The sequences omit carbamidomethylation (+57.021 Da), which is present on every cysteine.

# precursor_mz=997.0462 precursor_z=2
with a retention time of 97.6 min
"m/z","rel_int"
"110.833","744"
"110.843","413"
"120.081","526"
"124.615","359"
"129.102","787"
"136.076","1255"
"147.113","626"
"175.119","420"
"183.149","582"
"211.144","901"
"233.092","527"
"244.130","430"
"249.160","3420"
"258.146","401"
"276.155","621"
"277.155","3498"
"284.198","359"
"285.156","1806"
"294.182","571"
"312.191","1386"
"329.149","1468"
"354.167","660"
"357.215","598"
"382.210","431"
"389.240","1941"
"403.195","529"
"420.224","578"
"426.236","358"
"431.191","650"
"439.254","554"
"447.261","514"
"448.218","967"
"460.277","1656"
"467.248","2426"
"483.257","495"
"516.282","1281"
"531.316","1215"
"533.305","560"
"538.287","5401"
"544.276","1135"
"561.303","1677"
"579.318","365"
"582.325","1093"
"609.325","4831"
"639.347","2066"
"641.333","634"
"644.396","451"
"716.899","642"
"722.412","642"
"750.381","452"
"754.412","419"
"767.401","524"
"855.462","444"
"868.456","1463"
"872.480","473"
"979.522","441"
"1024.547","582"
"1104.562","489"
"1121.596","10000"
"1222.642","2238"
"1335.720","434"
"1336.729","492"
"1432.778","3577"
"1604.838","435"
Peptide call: YILGNPLTPGVTQGPQID(-18.01)K
Posterior probability: 90%
Lower-ranked matches: none
Chemical formula: C91H145N23O27
Calculated mass: 1992.0680 Da
Mass error: +4.9 ppm
Explained intensity: 61%
Bonds covered: 14 of 18
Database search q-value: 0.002
Protein: Aldehyde dehydrogenase 1A1 (ALDH1A1, P00352)
Location: 330-348
Precursor neutral mass: 1992.078 Da
Order not fixed by the main ion series: Y1-I2, L3-G4, G10-V11, P15-Q16
Peak identities: 147.113 y1 +K, 244.130 y2 +D(-18.01), 357.215 y3 +I, 582.325 y5 +PQ, 639.347 y6 +G, 767.401 y7 +Q, 868.456 y8 +T, 1024.547 y10 +GV, 1121.596 y11 +P, 1222.642 y12 +T, 1335.720 y13 +L, 1432.778 y14 +P, 716.899 y14(2+), 277.155 b2 +YI, 447.261 b4 +LG, 561.303 b5 +N, 872.480 b8 +PLT, 129.102 y1-H2O, 750.381 y7-NH3, 1104.562 y11-NH3, 544.276 b5-NH3, 641.333 b6-NH3, 754.412 b7-NH3, 855.462 b8-NH3, 1336.729 b13-H2O, 249.160 a2, 533.305 a5, 183.149 internal PL-CO, 211.144 internal PL, 258.146 internal GVT, 284.198 internal ILG, 285.156 internal LGN, 294.182 internal PLT-H2O, 312.191 internal PLT, 382.210 internal LGNP, 426.236 internal NPLT, 483.257 internal PGVTQ, 136.076 Imm-Y

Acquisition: Organisms in this study: Homo sapiens and Mus musculus. Sample details: material: pancreatic islets. Digest: trypsin. The spectra come from Q Exactive, and fragmentation was by HCD.